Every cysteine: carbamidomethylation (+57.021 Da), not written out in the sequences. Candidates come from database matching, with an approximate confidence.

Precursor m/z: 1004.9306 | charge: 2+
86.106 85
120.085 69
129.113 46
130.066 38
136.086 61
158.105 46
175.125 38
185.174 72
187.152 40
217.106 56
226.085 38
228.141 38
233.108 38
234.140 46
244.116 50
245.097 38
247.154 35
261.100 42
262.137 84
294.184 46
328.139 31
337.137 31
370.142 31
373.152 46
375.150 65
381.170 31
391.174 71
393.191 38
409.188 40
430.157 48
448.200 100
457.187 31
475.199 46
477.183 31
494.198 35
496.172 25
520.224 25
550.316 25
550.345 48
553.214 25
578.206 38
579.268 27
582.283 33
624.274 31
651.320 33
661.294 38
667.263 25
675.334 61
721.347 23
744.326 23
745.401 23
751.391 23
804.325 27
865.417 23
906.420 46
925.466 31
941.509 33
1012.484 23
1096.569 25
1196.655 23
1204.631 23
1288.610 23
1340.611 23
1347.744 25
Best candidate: MENFFNQFFENIGEDK
Match probability: 90%
Chemical formula: C91H125N21O29S
Theoretical neutral mass: 2007.8673 Da
Error: -10.3 ppm
Bonds covered: 4 of 15
Protein match: GTP cyclohydrolase 1 (folE, A0AB37UZM5)
Precursor neutral mass: 2007.847 Da
Interpreted peaks:
86.106 85 ?
120.085 69 ?
129.113 46 ?
130.066 38 ?
136.086 61 ?
158.105 46 ?
175.125 38 ?
185.174 72 ?
187.152 40 ?
217.106 56 ?
226.085 38 ?
228.141 38 ?
233.108 38 ?
234.140 46 ?
244.116 50 ?
245.097 38 ?
247.154 35 ?
261.100 42 ?
262.137 84 y2
294.184 46 ?
328.139 31 ?
337.137 31 ?
370.142 31 ?
373.152 46 ?
375.150 65 ?
381.170 31 ?
391.174 71 ?
393.191 38 ?
409.188 40 ?
430.157 48 ?
448.200 100 y4
457.187 31 ?
475.199 46 ?
477.183 31 ?
494.198 35 ?
496.172 25 ?
520.224 25 ?
550.316 25 ?
550.345 48 ?
553.214 25 ?
578.206 38 ?
579.268 27 ?
582.283 33 ?
624.274 31 ?
651.320 33 ?
661.294 38 ?
667.263 25 ?
675.334 61 y6
721.347 23 ?
744.326 23 ?
745.401 23 ?
751.391 23 ?
804.325 27 ?
865.417 23 ?
906.420 46 ?
925.466 31 ?
941.509 33 ?
1012.484 23 ?
1096.569 25 ?
1196.655 23 ?
1204.631 23 ?
1288.610 23 ?
1340.611 23 y11
1347.744 25 ?

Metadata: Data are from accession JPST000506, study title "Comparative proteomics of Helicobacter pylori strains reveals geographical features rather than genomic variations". Sample conditions: organism: Helicobacter pylori. Digestion enzyme: trypsin.